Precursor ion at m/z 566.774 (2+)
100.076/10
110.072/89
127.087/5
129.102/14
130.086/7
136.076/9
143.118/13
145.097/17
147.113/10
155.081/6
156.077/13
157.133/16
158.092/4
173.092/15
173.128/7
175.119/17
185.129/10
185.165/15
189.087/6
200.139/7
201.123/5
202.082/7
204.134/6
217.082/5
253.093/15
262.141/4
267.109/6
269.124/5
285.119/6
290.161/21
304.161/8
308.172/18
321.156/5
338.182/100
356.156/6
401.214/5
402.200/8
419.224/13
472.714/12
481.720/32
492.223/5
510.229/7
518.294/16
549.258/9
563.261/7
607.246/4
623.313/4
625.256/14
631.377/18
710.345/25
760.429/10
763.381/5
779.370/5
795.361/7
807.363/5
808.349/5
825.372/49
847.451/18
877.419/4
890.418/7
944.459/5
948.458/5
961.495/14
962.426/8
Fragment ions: 110.072 [H immonium], 136.076 [Y immonium], 143.118 [a2+], 158.092 [y1-NH3+], 173.128 [internal-SI-CO], 175.119 [y1+], 201.123 [internal-SI], 253.093 [internal-HN[Deamidated]], 290.161 [b3-H2O+], 308.172 [b3+], 321.156 [y2-NH3+], 338.182 [y2+], 472.714 [y8-H2O++], 481.720 [y8++], 492.223 [b5-H2O+], 510.229 [b5+], 623.313 [b6+], 710.345 [y6+], 795.361 [b8+], 807.363 [y7-H2O+], 808.349 [y7-NH3+], 825.372 [y7+], 962.426 [y8+]
Likeliest peptide: GIHN[Deamidated]SIGDYR (firm)
Modifications: deamidation on N4 | Theoretical neutral mass: 1131.5309 Da | Backbone bonds with an ion: 7 of 9 | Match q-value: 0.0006 | Protein match: Desmoplakin (DSP, P15924) | Position in protein: 223-232 | Observed mass: 1131.533 Da | Residues whose order the peaks leave open: G1-I2, G7-D8

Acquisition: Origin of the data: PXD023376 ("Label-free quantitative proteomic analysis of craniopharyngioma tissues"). Sample: Homo sapiens. Label-free proteomic comparison of the two craniopharyngioma subtypes, adamantinomatous (ACP) and papillary (PCP), using frozen tumor tissue. Six ACP and six PCP tumors were each analysed by single-run LC-MS/MS to find subtype-associated protein changes. Sample details: material: tumor tissue; clinical group: papillary craniopharyngioma. Enzyme: trypsin. Fragment spectra were generated by HCD and measured on Q Exactive Plus.